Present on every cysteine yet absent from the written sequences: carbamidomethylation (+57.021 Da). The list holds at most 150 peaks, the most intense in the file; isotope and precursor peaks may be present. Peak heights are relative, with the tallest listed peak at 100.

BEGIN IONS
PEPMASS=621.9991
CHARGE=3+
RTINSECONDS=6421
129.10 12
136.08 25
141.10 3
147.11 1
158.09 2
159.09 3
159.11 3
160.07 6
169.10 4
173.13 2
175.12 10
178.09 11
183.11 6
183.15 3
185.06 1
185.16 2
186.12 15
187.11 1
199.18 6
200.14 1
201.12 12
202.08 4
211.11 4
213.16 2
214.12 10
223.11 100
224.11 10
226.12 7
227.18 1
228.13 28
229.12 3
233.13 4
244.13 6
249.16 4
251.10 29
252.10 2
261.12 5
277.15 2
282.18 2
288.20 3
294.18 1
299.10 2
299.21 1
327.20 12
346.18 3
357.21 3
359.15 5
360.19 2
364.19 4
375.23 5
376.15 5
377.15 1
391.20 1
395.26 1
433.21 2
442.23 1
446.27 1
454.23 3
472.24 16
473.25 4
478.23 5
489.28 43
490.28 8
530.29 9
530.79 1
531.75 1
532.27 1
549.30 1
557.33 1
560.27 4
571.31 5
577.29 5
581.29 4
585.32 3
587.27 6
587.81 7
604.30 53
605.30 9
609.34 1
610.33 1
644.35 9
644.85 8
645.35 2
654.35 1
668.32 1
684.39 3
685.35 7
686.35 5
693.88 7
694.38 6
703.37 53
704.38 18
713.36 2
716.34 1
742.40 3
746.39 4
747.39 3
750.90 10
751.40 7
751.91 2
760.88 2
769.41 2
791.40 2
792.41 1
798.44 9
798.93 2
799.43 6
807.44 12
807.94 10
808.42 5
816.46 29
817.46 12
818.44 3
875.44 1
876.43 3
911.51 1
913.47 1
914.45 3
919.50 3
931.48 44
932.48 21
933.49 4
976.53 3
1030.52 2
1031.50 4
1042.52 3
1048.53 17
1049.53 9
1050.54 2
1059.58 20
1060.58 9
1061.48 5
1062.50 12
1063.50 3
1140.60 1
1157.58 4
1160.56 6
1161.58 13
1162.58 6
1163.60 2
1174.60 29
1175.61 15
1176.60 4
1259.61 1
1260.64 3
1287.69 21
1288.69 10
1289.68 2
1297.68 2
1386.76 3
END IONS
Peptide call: SYLNVLDKDIVDNSLR (0.99)
Mass error: +0.9 ppm
Bond coverage: 14 of 15
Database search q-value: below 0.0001
Protein match: fatty acid amide hydrolase (MEDL_8387, A0A8S3QD09)
Position in protein: 352-367
Taxon: Mytilus edulis
Order taken from the database: S1-Y2
Fragment matches: 175.12: y1; 288.20: y2; 375.23: y3; 489.28: y4; 604.30: y5; 703.37: y6; 816.46: y7; 931.48: y8; 1059.58: y9; 530.29: y9(2+); 1174.60: y10; 587.81: y10(2+); 1287.69: y11; 644.35: y11(2+); 1386.76: y12; 693.88: y12(2+); 750.90: y13(2+); 807.44: y14(2+); 251.10: b2; 364.19: b3; 478.23: b4; 577.29: b5; 1048.53: b9; 158.09: y1-NH3; 587.27: y5-NH3; 913.47: y8-H2O; 914.45: y8-NH3; 1157.58: y10-NH3; 346.18: b3-H2O; 560.27: b5-NH3; 1030.52: b9-H2O; 1031.50: b9-NH3; 223.11: a2; 549.30: a5; 173.13: int SL-CO; 183.11: int SL-H2O; 185.16: int VL-CO; 186.12: int NV-CO; 200.14: int LN-CO; 201.12: int SL; 202.08: int NS; 213.16: int VL; 214.12: int NV; 228.13: int LN; 229.12: int LD; 244.13: int DK; 249.16: int YL-CO; 277.15: int YL; 327.20: int LNV; 357.21: int LDK; 359.15: int DKD; 391.20: int YLN; 442.23: int NVLD; 472.24: int LDKD; 136.08: imm. Y; 224.11: a2 iso1; 252.10: b2 iso1; 473.25: int LDKD iso1; 490.28: y4 iso1; 530.79: y9(2+) iso1; 605.30: y5 iso1; 644.85: y11(2+) iso1; 645.35: y11(2+) iso2; 694.38: y12(2+) iso1; 704.38: y6 iso1; 751.40: y13(2+) iso1; 751.91: y13(2+) iso2; 807.94: y14(2+) iso1; 817.46: y7 iso1; 932.48: y8 iso1; 933.49: y8 iso2; 1049.53: b9 iso1; 1050.54: b9 iso2; 1060.58: y9 iso1; 1175.61: y10 iso1; 1176.60: y10 iso2; 1288.69: y11 iso1

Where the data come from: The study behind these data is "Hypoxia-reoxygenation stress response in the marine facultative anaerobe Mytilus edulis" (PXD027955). The sample was prepared from Mytilus edulis. Cleavage enzyme: trypsin. The spectra were recorded on Q Exactive.